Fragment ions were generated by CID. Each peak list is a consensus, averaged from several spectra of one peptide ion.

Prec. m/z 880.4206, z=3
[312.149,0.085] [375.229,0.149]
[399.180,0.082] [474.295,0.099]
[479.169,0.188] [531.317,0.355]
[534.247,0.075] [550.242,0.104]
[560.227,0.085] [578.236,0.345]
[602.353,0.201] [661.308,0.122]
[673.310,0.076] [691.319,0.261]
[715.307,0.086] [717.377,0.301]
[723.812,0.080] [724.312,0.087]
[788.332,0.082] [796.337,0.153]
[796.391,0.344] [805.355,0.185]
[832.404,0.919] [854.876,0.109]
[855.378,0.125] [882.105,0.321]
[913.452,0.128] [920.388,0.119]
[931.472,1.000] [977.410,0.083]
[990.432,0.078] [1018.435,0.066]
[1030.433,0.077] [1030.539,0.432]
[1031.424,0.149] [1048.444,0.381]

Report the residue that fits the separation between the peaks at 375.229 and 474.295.
They sit 99.066 apart, and that matches valine (V) (residue mass 99.068).

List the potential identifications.
SEFDVLNDGAPVDSYVVDDAGVLSR
Match confidence: 0.99
Other candidates: none

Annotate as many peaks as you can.
312.149 is internal PVD, 375.229 is y3+, 399.180 is internal PVDS, 474.295 is y4+, 479.169 is b4+, 531.317 is y5+, 550.242 is a5+, 560.227 is b5-H2O+, 578.236 is b5+, 602.353 is y6+, 661.308 is internal PVDSYV, 673.310 is b6-H2O+, 691.319 is b6+, 717.377 is y7+, 788.332 is b7-NH3+, 796.391 is y15++, 805.355 is b7+, 832.404 is y8+, 913.452 is y9-H2O+, 920.388 is b8+, 931.472 is y9+, 977.410 is b9+, 1030.433 is b10-H2O+, 1030.539 is y10+, 1031.424 is b10-NH3+, 1048.444 is b10+

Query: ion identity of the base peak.
Assignment for m/z 931.472: y9+, i.e. the last 9 residues (VDDAGVLSR), charge 1+.

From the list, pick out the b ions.
b4, b5, b6, b7, b8, b9 and b10.